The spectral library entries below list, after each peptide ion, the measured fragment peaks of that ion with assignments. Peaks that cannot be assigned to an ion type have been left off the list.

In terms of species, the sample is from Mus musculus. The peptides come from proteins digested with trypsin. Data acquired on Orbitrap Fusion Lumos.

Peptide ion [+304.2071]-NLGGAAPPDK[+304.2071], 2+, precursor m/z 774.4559
257.127	1	internal-GGAA
305.215	12	tag ion
310.138	2	internal-PPD
391.262	3	a1
419.258	23	b1
451.320	29	y1
504.347	7	a2
532.342	11	b2
566.347	5	y2
589.363	5	b3
646.385	13	b4
663.401	17	y3
689.428	12	a5
700.394	2	b5-NH3
717.423	37	b5
760.454	100	y4
765.945	3	precursor-NH3(2+)
770.446	2	b6-H2O
771.427	2	b6-NH3
788.459	53	b6
831.489	11	y5
885.512	3	b7
902.526	2	y6
959.548	4	y7
1016.571	6	y8
1097.589	6	b9
1129.654	2	y9
Conf.: 0.99

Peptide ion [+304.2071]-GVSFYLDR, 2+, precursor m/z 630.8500
112.087	5	immonium R-NH3
120.081	14	immonium F
136.075	31	immonium Y
158.092	12	y1-NH3
175.119	100	y1
229.118	4	internal-LD
235.107	3	internal-SF
273.119	13	y2-NH3
290.146	6	y2
305.214	16	tag ion
362.236	8	b1
386.203	7	y3-NH3
398.171	5	internal-SFY
403.230	5	y3
433.308	3	a2
461.304	11	b2
548.335	17	b3
549.266	4	y4-NH3
566.294	7	y4
621.844	3	precursor-H2O(2+)
667.410	8	a4
677.395	5	b4-H2O
695.404	31	b4
713.360	6	y5
800.390	6	y6
830.471	6	a5
858.466	22	b5
899.462	4	y7
Conf.: 0.99

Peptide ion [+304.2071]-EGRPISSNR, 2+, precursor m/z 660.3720
112.087	14	immonium R-NH3
158.092	13	y1-NH3
175.118	100	y1
272.134	10	y2-NH3
305.213	15	tag ion
364.205	9	b4-NH3(2+)
434.255	48	b1
446.196	10	y4-NH3
463.222	9	y4
491.275	10	b2
647.377	26	b3
651.363	64	precursor-H2O(2+)
655.350	10	y6-H2O
673.359	86	y6
840.487	9	b5-NH3
869.456	27	y8-NH3
886.482	43	y8
Conf.: 0.98

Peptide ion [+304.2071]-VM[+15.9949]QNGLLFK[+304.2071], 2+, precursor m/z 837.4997
285.156	5	internal-NGL
305.214	47	tag ion
376.288	94	a1
404.283	100	b1
451.320	79	y1
487.320	18	b2-CH4SO
551.320	13	b2
598.389	70	y2
615.379	15	b3-CH4SO
679.378	7	b3
711.473	56	y3
729.422	22	b4-CH4SO
786.443	25	b5-CH4SO
793.422	11	b4
824.556	13	y4
850.441	14	b5
881.578	30	y5
899.526	45	b6-CH4SO
935.532	8	a6
963.526	23	b6
995.617	21	y6
1012.611	38	b7-CH4SO
1076.610	16	b7
1106.655	13	y7-NH3
1123.679	11	y7
1159.681	18	b8-CH4SO
1206.715	30	y8-CH4SO
1223.680	7	b8
1270.712	6	y8
Conf.: 0.99

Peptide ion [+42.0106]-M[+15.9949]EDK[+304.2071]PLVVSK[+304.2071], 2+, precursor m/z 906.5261
190.053	9	b1
305.214	76	tag ion
310.212	6	internal-PLV
451.319	71	y1
538.351	78	y2
637.420	66	y3
643.446	10	internal-K[+304.2071]PL
736.489	37	y4
742.516	11	internal-K[+304.2071]PLV
774.430	25	internal-EDK[+304.2071]P
802.425	100	b4-CH4SO
849.568	8	y5
866.425	37	b4
899.483	13	b5-CH4SO
946.624	98	y6
1012.563	35	b6-CH4SO
1076.564	13	b6
1111.630	46	b7-CH4SO
1175.631	18	b7
1210.701	27	b8-CH4SO
1274.709	8	b8
1378.925	51	y7
Conf.: 0.99